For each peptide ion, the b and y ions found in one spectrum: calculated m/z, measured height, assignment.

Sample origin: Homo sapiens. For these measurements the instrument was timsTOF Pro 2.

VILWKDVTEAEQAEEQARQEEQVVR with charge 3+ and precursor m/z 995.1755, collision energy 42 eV
621.831 54 y10++
630.357 66 y5
686.352 14 y11++
755.445 49 b6
854.513 44 b7
950.461 27 y16++
1065.506 100 y18++
1084.604 50 b9
1115.041 27 y19++
1172.554 14 y20++
1236.602 80 y21++
1329.641 43 y22++
1412.742 54 b12

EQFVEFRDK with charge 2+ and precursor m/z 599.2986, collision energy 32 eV
258.108 22 b2
405.177 24 b3
418.241 48 y3
504.245 43 b4
565.309 76 y4
633.288 10 b5
694.352 100 y5
793.420 44 y6
936.457 40 b7
940.489 66 y7
1051.484 30 b8

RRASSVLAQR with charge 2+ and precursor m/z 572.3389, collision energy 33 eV
303.178 35 y2
384.247 37 b3
471.279 75 b4
586.367 76 y5
673.399 38 y6
831.468 15 y8
841.500 100 b8
987.569 16 y9